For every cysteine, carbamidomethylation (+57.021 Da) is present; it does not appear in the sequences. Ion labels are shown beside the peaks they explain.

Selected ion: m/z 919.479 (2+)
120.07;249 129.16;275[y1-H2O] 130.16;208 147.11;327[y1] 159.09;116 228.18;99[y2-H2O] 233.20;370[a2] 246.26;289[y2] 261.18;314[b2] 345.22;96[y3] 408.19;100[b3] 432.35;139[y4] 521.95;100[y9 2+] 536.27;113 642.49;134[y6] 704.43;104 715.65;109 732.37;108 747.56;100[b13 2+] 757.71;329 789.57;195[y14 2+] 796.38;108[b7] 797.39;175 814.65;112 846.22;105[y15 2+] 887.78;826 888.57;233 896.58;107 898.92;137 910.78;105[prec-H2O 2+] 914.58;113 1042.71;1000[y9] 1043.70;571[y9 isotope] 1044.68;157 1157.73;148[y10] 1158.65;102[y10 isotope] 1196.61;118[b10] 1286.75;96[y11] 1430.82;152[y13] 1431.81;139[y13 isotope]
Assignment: FLM[Oxidation]GSEDPFRPISVVK
Assignment confidence: very high
Competing matches: none in contention
Mods: oxidation on M3; Molecular formula: C84H132N20O24S; Theoretical neutral mass: 1836.9444 Da; Explained intensity: 62%; Backbone bonds with an ion: 11 of 15; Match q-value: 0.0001; Residues whose order the peaks leave open: G4-S5, P8-R10, P11-I12

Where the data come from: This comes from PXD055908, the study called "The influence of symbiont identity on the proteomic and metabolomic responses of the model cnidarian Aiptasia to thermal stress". Source species: Exaiptasia diaphana. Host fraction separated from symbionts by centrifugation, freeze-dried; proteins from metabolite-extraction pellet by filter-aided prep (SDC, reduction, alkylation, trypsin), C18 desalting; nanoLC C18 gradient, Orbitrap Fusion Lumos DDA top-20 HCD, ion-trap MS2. Experimental condition: material: host tissue fraction (symbionts removed). Digestion protease: trypsin. How were the spectra acquired? On Orbitrap Fusion Lumos, using HCD. Fragment m/z values are accurate only to about 0.5.